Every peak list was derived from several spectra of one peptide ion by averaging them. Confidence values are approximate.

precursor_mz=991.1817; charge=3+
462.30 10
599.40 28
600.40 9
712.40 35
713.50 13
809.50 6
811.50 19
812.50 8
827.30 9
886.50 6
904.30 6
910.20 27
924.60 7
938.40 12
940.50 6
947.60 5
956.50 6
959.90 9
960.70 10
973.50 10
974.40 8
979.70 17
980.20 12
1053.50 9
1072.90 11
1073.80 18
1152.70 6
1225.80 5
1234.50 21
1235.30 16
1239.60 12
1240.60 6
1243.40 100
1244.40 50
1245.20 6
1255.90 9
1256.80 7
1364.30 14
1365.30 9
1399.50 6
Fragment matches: y4 462.30; y5 +H 599.40; y7 +VI 811.50; y8 +L 924.60; y10 +NN 1152.70; y11 +S 1239.60; y17(2+) 886.50; y18(2+) +F 959.90; y23(2+) 1243.40; y26(2+) +GGK 1364.30; y27(3+) +I 947.60; b9 940.50; b10 +I 1053.50; b24(2+) 1255.90; b27(2+) +STV 1399.50; b8-H2O 809.50; y6 or b7 712.40; y26(3+) or b18(2+) 910.20; y5 M+1 600.40; y7 M+1 812.50; y11 M+1 1240.60
First choice: MIGGKPQDIIFTSGGTESNNLVIHSTVR - 99%
Calculated monoisotopic mass: 2970.5233 Da
Share of listed intensity explained: 58%
Protein: Selenocysteine lyase (Scly, Q68FT9)
Position in protein: 73-100

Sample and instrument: Species: Rattus norvegicus. Fragmentation by CID. Expect fragment mass errors of up to 0.5 m/z.